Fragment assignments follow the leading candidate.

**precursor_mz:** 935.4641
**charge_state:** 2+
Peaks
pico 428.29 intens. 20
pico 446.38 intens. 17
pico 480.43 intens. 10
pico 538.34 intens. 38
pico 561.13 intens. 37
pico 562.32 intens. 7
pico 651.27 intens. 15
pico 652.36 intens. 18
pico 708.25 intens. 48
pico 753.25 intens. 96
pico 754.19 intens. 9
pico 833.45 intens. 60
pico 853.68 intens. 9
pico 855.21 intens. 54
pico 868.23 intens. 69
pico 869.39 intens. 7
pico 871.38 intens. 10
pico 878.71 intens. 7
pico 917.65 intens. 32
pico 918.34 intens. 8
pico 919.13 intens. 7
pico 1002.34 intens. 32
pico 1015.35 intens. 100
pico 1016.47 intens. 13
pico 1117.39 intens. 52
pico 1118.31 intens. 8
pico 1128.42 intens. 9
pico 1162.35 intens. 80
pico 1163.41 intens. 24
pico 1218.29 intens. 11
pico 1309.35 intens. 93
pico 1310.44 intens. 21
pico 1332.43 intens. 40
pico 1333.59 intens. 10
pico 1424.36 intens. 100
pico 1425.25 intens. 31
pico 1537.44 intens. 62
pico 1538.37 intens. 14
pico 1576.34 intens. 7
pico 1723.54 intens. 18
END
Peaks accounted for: y4 538.34, y5 +N 652.36, y6 +T 753.25, y7 +D 868.23, y8 +F 1015.35, y9 +F 1162.35, y10 +F 1309.35, y11 +D 1424.36, y12 +L 1537.44, y13^2 +K 833.45, b5 561.13, b6 +F 708.25, b7 +F 855.21, b8 +F 1002.34, b9 +D 1117.39, b10 +T 1218.29, b11 +N 1332.43, b14 +PFF 1723.54, b7^2 or b4-H2O 428.29, b5 iso1 562.32, y6 iso1 754.19, y7 iso1 869.39, y8 iso1 1016.47, b9 iso1 1118.31, y9 iso1 1163.41, y10 iso1 1310.44, b11 iso1 1333.59, y11 iso1 1425.25, y12 iso1 1538.37
Putative peptide: GFKLDFFFDTNPFFK, 99%
PTMs: none; Elemental formula: C95H124N18O22; Precursor mass error: -0.1 ppm; Matched intensity: 90%; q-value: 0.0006; Protein: Nucleosome assembly protein 1;1 (NAP1;1, Q5VND6); Residues: 176-190; Neutral mass: 1868.914 Da

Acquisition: Source organism: Oryza sativa. Sample conditions: material: undifferentiated cultured cells; extract: tryptic digest. Proteolytic enzyme: trypsin. Source instrument: LTQ Orbitrap. Fragments were measured at unit resolution, so match them within 0.5 m/z.